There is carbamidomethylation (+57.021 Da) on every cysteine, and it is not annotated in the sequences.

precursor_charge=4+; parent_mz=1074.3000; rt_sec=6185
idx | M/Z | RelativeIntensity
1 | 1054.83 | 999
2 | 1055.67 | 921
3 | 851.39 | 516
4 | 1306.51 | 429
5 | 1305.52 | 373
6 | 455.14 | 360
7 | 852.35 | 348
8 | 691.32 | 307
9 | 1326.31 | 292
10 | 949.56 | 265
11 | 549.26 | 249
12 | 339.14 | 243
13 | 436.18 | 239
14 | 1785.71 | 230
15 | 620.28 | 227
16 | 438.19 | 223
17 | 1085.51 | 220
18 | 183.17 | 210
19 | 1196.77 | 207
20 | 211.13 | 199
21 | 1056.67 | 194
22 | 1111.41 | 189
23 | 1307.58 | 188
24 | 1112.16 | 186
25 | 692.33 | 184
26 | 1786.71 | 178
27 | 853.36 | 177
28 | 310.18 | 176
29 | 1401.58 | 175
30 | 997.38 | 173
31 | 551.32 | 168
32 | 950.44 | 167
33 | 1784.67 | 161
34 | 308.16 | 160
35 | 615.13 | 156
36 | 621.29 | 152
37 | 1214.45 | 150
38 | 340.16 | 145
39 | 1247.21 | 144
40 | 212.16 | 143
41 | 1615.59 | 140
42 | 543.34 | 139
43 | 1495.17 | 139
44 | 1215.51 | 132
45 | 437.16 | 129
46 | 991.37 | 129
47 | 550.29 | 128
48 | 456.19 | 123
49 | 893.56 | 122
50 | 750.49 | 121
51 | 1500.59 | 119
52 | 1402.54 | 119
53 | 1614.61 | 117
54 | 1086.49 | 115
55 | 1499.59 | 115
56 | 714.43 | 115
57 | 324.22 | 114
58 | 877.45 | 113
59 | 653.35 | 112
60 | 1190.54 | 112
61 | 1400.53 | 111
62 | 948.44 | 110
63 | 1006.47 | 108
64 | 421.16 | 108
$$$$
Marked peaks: -
Ranking: no peptide assigned
Neutral mass: 4293.171 Da

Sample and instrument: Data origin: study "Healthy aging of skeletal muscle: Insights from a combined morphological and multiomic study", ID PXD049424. The origin of the sample is Homo sapiens. Sample details: material: skeletal muscle biopsy; clinical group: healthy (no neuromuscular disorder); extract: whole tissue protein lysate, tryptic digest. The enzyme used for digestion was trypsin. The instrument in this experiment was Orbitrap Fusion Lumos; ions were fragmented by HCD. Expect fragment mass errors of up to 0.5 m/z.